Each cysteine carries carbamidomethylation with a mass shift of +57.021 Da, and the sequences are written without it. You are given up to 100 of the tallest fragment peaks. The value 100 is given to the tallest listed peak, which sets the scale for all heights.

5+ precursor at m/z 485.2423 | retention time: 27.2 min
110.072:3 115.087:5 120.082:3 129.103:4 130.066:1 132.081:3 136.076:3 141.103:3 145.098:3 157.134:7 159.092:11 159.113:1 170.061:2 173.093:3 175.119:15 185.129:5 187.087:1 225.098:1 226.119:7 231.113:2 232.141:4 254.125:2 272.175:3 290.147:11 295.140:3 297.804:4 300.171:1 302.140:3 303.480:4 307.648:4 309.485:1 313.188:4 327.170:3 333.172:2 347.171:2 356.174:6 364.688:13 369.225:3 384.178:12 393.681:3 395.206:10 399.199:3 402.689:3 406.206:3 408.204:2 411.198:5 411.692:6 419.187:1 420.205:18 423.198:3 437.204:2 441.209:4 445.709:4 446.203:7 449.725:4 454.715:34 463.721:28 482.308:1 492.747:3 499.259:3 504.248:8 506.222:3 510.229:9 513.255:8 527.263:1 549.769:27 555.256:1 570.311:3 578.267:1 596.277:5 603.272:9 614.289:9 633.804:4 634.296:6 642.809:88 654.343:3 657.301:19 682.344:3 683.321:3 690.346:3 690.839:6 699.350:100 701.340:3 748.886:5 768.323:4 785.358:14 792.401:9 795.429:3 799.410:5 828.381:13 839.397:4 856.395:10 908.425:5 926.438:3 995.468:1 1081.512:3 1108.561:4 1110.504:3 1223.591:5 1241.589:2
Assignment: KSHSSSPQSVLWNRPQPSEDR, firm
Precursor mass error: -1.4 ppm; Share of listed intensity explained: 68%; Taxon: Homo sapiens
What each peak is: imm. H = 110.072, imm. W = 159.092, y1 = 175.119, int. SH = 225.098, int. PQ = 226.119, int. LW-CO = 272.175, y2 = 290.147, int. LW = 300.171, y5++ = 302.140, b6++ = 307.648, b9+++ = 309.485, b7-H2O++ = 347.171, b7++ = 356.174, b8-H2O++ = 411.198, b8-NH3++ = 411.692, y3 = 419.187, b8++ = 420.205, b4-NH3 = 423.198, b9-H2O++ = 454.715, b9++ = 463.721, y8++ = 492.747, b10-H2O++ = 504.248, y4 = 506.222, b5-NH3 = 510.229, b10++ = 513.255, b5 = 527.263, y9++ = 549.769, int. LWNR = 570.311, b6-H2O = 596.277, y5 = 603.272, b6 = 614.289, y10-H2O++ = 633.804, y10-NH3++ = 634.296, y10++ = 642.809, y11-H2O++ = 690.346, y11-NH3++ = 690.839, y11++ = 699.350, y12++ = 748.886, y13++ = 792.401, y7 = 828.381, b8 = 839.397, b9-H2O = 908.425, b9 = 926.438, y9-NH3 = 1081.512

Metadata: Sampled organism(s): Homo sapiens. Digestion: trypsin. The peptide ions were fragmented by HCD.